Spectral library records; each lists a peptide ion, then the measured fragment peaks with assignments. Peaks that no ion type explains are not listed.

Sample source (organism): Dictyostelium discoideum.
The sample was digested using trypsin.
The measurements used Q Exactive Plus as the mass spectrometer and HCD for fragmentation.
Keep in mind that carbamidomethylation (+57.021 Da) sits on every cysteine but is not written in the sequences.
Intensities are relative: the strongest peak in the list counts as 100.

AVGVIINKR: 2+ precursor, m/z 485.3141
129.103 (47) int VG-CO
143.118 (88) a(2)
157.096 (3) int VG
158.092 (2) y(1)-NH3
171.113 (36) b(2)
175.119 (36) y(1)
228.135 (30) b(3)
243.144 (3) int NK
256.164 (1) int VGV
270.181 (9) int GVI
286.187 (2) y(2)-NH3
299.207 (19) a(4)
303.214 (9) y(2)
322.216 (13) y(5)(2+)
327.203 (13) b(4)
341.218 (3) int IIN
371.750 (3) y(6)(2+)
400.266 (35) y(7)(2+)
417.257 (18) y(3)
449.796 (9) y(8)(2+)
530.342 (40) y(4)
626.400 (3) y(5)-NH3
643.425 (77) y(5)
742.498 (8) y(6)
799.515 (100) y(7)
How sure: firm, 99%

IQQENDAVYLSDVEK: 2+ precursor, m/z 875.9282
129.102 (17) y(1)-H2O
136.075 (18) Y immonium
147.113 (22) y(1)
201.125 (8) int LS
225.123 (31) b(2)-NH3
230.077 (7) int ND
242.150 (88) b(2)
257.125 (9) int QQ
258.145 (20) y(2)-H2O
263.138 (8) int VY
276.155 (22) y(2)
286.140 (7) int DAV
301.114 (18) int NDA
370.210 (26) b(3)
375.224 (25) y(3)
479.216 (7) int YLSD
490.251 (20) y(4)
499.251 (10) b(4)
577.281 (56) y(5)
690.369 (50) y(6)
746.353 (19) y(13)-H2O(2+)
755.357 (22) y(13)(2+)
853.430 (100) y(7)
867.419 (9) precursor-NH3(2+)
881.399 (8) b(8)-NH3
898.430 (25) b(8)
952.497 (41) y(8)
1023.538 (25) y(9)
1138.565 (18) y(10)
1252.610 (22) y(11)
1381.647 (27) y(12)
1509.710 (46) y(13)
How sure: firm, 99%

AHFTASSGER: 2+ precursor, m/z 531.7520
141.065 (4) int AS-H2O
158.092 (5) y(1)-NH3
159.076 (8) int AS
173.092 (5) int TA
175.119 (22) y(1)
181.109 (35) a(2)
187.071 (21) int GE
209.103 (100) b(2)
257.141 (5) int HF-CO
285.135 (4) int HF
338.161 (5) b(3)-H2O
356.171 (23) b(3)
496.237 (6) y(9)(2+)
535.250 (6) y(5)
606.286 (9) y(6)
707.333 (38) y(7)
854.402 (71) y(8)
How sure: firm, 99%